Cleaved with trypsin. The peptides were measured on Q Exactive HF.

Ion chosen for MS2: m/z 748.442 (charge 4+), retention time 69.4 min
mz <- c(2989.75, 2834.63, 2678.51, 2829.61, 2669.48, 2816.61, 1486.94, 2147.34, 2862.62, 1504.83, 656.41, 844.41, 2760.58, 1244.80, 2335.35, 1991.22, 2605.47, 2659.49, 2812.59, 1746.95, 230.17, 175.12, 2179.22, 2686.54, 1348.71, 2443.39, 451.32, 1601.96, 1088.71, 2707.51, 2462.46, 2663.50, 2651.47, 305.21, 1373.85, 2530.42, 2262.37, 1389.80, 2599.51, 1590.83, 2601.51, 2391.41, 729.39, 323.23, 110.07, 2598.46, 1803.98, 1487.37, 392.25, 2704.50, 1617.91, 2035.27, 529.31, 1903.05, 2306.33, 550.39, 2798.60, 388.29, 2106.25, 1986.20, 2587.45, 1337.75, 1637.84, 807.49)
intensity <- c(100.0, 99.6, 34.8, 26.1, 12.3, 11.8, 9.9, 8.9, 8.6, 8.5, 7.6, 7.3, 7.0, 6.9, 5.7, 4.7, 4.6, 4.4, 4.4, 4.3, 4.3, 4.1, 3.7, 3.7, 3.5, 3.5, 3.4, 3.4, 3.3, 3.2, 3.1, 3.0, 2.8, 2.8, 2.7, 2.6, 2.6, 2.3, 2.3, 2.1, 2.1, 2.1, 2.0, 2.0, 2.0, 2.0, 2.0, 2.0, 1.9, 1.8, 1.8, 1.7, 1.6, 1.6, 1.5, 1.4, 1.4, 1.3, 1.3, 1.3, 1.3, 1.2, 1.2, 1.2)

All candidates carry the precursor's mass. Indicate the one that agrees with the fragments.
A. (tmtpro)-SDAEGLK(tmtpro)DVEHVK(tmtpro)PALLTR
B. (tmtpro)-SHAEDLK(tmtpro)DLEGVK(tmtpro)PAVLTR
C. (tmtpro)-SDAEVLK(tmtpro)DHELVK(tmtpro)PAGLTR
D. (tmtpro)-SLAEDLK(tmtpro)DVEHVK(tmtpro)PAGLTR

Answer: B

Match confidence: 99%
Ions assigned: 110.07 -> immonium H; 175.12 -> y1; 305.21 -> intact tag; 392.25 -> b1; 529.31 -> b2; 656.41 -> y6; 729.39 -> b4; 844.41 -> b5; 1088.71 -> y7; 1244.80 -> y9; 1373.85 -> y10; 1389.80 -> b7; 1486.94 -> y11; 1504.83 -> b8; 1601.96 -> y12; 1617.91 -> b9; 1746.95 -> b10; 1803.98 -> b11; 1903.05 -> b12; 2147.34 -> y14; 2262.37 -> y15; 2335.35 -> b13; 2391.41 -> y16; 2462.46 -> y17; 2599.51 -> y18